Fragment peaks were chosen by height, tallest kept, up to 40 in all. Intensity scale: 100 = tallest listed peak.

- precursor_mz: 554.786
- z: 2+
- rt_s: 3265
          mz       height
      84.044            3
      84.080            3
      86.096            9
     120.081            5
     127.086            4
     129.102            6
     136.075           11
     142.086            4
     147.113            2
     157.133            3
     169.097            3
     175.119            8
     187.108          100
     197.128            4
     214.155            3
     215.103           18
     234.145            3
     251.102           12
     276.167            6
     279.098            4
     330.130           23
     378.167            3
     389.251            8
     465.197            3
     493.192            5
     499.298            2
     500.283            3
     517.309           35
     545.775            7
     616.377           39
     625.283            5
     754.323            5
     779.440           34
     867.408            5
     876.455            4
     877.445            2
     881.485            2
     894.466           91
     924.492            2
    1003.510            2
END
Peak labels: 84.04 Imm-Q-NH3, 86.10 Imm-L/I, 136.08 Imm-Y, 175.12 y1, 187.11 a2, 215.10 b2, 251.10 internal-DY-CO, 276.17 y2, 279.10 internal-DY, 330.13 b3, 378.17 internal-VDY, 389.25 y3, 465.20 a4, 493.19 b4, 499.30 y4-H2O, 500.28 y4-NH3, 517.31 y4, 545.78 p-H2O^2, 616.38 y5, 779.44 y6, 876.46 y7-H2O, 877.45 y7-NH3, 894.47 y7
First choice: DVDYVQLTR [0.99]
Modified residues: none
Formula: C48H77N13O17
Explained intensity: 87%
From protein: Embryo defective 2759 (KIW84_053394, A0A9D5AIR1)
Position in protein: 285-293
Observed mass: 1107.557 Da
Order not shown by the fragments: D1-V2

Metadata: Source species: Lathyrus oleraceus. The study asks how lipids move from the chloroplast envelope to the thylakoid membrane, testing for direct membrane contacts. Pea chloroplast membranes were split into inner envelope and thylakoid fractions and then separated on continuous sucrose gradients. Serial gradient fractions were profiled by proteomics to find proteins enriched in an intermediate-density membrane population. Sample details: material: chloroplast membrane fraction; extract: sucrose gradient membrane fraction, in-gel tryptic digest. The digesting enzyme was trypsin. Which instrument? Orbitrap Eclipse.